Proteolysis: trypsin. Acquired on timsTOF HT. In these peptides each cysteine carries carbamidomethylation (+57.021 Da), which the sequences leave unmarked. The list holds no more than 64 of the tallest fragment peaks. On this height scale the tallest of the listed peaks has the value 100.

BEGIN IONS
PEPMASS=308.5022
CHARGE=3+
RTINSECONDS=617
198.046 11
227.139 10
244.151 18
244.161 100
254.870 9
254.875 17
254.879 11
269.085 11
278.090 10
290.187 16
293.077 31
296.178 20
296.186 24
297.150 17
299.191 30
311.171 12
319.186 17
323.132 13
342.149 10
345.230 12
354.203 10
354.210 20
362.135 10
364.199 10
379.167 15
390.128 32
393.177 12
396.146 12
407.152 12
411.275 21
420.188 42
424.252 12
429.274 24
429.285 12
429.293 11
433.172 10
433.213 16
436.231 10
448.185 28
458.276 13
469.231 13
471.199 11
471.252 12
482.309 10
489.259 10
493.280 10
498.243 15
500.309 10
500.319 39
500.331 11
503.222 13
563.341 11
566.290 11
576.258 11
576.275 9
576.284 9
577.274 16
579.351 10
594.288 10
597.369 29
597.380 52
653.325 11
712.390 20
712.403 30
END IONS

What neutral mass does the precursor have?
Subtract 1.00728 from the m/z and multiply the result by 3: 922.485 Da.

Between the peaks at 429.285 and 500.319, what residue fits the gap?
The observed gap, 71.034, agrees with the residue mass of alanine (A), 71.037.

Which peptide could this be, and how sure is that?
NPDPAGKPK [0.98]

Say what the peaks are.
y2 = 244.161, y4 = 429.285, y5 = 500.319, y6 = 597.369, y6^2+ = 299.191, y7 = 712.403, y2-NH3 = 227.139, y4-H2O = 411.275, b4-NH3 = 407.152

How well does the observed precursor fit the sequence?
Using the theoretical m/z of 308.5030, one obtains an error of -2.7 ppm.

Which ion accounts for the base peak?
You are looking at y2 at m/z 244.161, which corresponds to the last 2 residues (PK), charge 1+.

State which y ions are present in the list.
y2, y4, y5, y6 and y7.